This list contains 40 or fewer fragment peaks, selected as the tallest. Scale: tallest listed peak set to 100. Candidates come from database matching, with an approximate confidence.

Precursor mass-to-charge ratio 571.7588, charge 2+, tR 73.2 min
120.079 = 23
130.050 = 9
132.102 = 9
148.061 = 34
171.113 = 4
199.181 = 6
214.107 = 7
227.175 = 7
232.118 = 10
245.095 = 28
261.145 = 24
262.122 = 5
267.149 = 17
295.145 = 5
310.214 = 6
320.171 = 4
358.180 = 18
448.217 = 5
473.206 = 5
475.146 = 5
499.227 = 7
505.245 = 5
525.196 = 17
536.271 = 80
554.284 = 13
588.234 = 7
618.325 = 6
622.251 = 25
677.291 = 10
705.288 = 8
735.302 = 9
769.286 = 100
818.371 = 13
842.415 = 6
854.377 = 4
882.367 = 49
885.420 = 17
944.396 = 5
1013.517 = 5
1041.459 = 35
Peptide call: FFDDPM(+15.99)LLE
Estimated confidence: 99%
Elemental formula: C53H75N9O17S | Intensity explained: 62% | Backbone bonds with an ion: 6 of 8 | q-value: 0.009 | Protein match: 116 kDa U5 small nuclear ribonucleoprotein component (EFTUD2, Q15029) | Taxon: Homo sapiens | Measured neutral mass: 1141.503 Da | Order not shown by the fragments: none
Peak assignments: b6+ (769.29), b7+ (882.37), y1+ (148.06), internal PM(+15.99) (245.10), b5+ (622.25), y2+ (261.15), immonium F (120.08), internal PM(+15.99)L (358.18), a2+ (267.15), b4+ (525.20), b7-CH4SO+ (818.37), y1-H2O+ (130.05), b6-CH4SO+ (705.29), internal LL (227.18), y5+ (618.33), internal LL-CO (199.18), b2+ (295.15), internal DPM(+15.99)L (473.21), internal DDPM(+15.99) (475.15), a7+ (854.38)

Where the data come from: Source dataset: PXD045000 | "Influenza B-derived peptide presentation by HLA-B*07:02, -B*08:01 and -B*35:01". In terms of species, the sample is from Homo sapiens. Conditions of this sample: strain: C1R.B*07:02; material: B-lymphoblastoid cells; genotype: transfected with HLA-B*07:02; treatment: uninfected; extract: HLA class I peptides immunopurified with W6/32 antibody; fraction: pool 4. Take into account that no protease digestion was applied to these peptides. The data come from Q Exactive.